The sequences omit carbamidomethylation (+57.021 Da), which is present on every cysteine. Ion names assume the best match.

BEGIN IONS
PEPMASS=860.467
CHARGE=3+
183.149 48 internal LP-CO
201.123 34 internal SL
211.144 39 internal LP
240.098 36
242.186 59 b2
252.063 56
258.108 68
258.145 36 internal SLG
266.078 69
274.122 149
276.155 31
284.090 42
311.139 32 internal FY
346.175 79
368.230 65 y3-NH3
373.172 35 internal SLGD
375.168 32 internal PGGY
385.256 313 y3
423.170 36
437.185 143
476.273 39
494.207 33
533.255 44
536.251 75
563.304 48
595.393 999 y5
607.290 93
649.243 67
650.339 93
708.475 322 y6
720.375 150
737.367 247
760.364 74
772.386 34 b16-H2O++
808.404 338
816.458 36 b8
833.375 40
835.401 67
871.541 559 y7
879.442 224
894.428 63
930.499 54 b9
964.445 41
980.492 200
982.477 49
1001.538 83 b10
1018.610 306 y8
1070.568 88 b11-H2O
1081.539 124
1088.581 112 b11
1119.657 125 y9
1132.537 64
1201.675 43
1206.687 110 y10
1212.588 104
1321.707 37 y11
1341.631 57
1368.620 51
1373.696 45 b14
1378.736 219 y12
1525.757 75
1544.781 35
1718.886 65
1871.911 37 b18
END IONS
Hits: {"KLPGGYSLNASLGDSTFYLPIPLR": "99%"}
PTMs: none; Formula: C120H187N29O34; Protein's organism: Nematostella vectensis

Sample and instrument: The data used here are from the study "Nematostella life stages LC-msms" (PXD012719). In terms of species, the sample is from Nematostella vectensis. Peptides were generated by digestion with trypsin. The instrument in this experiment was Q Exactive. Fragment m/z values are singly charged equivalents where a charge could be assigned, and as recorded otherwise.